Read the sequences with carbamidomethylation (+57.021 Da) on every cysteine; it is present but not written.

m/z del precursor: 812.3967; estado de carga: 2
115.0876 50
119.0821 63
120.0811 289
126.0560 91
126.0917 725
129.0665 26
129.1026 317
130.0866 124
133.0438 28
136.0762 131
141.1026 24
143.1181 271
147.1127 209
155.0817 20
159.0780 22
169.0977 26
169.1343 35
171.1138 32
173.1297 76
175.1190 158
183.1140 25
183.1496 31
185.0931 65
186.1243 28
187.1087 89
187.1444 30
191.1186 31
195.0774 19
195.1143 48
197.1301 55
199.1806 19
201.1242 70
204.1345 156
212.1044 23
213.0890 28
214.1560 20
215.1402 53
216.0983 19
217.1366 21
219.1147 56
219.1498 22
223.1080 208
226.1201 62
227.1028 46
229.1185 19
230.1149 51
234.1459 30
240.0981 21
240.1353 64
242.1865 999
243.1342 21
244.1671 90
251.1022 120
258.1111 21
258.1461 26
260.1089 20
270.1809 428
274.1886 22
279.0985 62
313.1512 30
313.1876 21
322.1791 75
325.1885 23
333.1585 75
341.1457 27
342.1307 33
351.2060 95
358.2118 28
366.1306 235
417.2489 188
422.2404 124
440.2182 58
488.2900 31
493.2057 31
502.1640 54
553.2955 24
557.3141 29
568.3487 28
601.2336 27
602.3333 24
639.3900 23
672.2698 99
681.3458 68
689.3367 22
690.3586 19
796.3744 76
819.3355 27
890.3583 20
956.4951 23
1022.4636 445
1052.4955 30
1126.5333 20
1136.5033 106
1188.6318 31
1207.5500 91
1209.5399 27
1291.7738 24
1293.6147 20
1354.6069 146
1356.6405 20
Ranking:
1. [Acetyl]-KVFANPEDCVAFGK	likely
2. K[Acetyl]VFANPEDCVAFGK	unlikely
Protein match: Microsomal glutathione S-transferase 1 (MGST1, P10620)
Species: Homo sapiens
Measured neutral mass: 1622.779 Da
Fragment assignments for the leading candidate: a2+ at 242.1865, y9+ at 1022.4636, b2+ at 270.1809, y1-H2O+ at 129.1026, Imm-F at 120.0811, a1+ at 143.1181, y1+ at 147.1127, b3+ at 417.2489, y2+ at 204.1345, y12+ at 1354.6069, y1-NH3+ at 130.0866, y4+ at 422.2404, y10+ at 1136.5033, int. PEDCVA at 672.2698, y3+ at 351.2060, y11+ at 1207.5500, y2-NH3+ at 187.1087, y7+ at 796.3744, int. FAN at 333.1585, y6+ at 681.3458, int. FA at 219.1147, int. PEDC at 502.1640, int. PE at 227.1028, int. PED at 342.1307, b1+ at 171.1138, b4+ at 488.2900, int. FA-CO at 191.1186, y2-H2O+ at 186.1243, Imm-C(cam) at 133.0438, int. NPE at 341.1457, int. PEDCV at 601.2336, b5+ at 602.3333, int. NP at 212.1044, int. CV at 260.1089

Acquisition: Sample origin: Homo sapiens. Cleaved with trypsin. Fragmented by HCD.